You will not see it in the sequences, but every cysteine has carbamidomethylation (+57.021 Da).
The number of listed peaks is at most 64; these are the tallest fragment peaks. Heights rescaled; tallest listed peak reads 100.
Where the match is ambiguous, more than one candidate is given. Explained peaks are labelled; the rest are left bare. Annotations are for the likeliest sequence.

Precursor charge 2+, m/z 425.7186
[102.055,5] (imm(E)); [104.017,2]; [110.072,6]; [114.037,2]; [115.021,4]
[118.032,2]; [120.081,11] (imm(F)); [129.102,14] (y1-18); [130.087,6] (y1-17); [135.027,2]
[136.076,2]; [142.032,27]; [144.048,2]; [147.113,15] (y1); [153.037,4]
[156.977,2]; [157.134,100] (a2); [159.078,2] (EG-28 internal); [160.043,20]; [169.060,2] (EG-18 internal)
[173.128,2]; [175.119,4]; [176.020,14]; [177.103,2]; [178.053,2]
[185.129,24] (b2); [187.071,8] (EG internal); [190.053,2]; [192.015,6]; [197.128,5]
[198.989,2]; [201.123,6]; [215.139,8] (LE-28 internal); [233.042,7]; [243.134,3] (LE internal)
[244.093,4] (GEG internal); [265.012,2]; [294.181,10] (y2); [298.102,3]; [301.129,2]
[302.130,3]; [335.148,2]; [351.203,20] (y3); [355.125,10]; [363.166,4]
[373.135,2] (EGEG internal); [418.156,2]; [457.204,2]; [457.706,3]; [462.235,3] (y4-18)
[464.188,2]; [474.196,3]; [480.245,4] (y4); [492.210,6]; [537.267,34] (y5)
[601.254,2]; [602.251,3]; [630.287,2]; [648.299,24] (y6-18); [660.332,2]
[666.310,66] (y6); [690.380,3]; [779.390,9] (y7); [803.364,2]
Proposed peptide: ALEGEGFK 99%
Chemical formula: C38H59N9O13; Monoisotopic mass: 849.4232 Da; Cleavages seen: 7 of 7; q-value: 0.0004; Precursor neutral mass: 849.423 Da; Order not shown by the fragments: none

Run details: The digestion used trypsin. Acquired on Q Exactive with HCD.